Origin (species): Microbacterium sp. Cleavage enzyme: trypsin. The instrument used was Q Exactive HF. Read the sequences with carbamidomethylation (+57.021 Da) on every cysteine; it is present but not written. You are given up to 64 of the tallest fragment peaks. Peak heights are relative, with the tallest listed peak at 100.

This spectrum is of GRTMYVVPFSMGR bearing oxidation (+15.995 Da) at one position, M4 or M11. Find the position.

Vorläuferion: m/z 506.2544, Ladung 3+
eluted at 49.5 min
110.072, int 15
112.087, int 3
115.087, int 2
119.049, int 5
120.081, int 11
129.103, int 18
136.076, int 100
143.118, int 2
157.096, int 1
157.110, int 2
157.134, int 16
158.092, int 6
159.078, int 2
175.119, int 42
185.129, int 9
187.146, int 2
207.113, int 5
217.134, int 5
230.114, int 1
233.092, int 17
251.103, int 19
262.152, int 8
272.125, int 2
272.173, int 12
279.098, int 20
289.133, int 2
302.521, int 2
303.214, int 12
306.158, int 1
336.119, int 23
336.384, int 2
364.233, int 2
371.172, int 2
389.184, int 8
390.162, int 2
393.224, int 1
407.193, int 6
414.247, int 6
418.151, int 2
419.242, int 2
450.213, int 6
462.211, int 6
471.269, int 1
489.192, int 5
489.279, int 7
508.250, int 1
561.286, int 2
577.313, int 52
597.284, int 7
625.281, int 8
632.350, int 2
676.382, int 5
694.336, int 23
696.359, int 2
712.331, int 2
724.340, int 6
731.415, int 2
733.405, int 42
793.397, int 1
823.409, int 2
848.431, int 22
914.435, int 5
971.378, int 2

The modification lies on M4, hence GRTM(+15.99)YVVPFSMGR. Putting the modification on M4 matches y5 at 597.284, b5 at 625.281 and y6 at 694.336; putting it on M11 does not.

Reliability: 85%
Ions assigned: 112.087 -> imm. R-NH3, 120.081 -> imm. F, 136.076 -> imm. Y, 157.110 -> y1-H2O, 158.092 -> b3 2+, 175.119 -> y1, 450.213 -> y4, 462.211 -> b4, 597.284 -> y5, 625.281 -> b5, 694.336 -> y6, 724.340 -> b6, 793.397 -> y7, 823.409 -> b7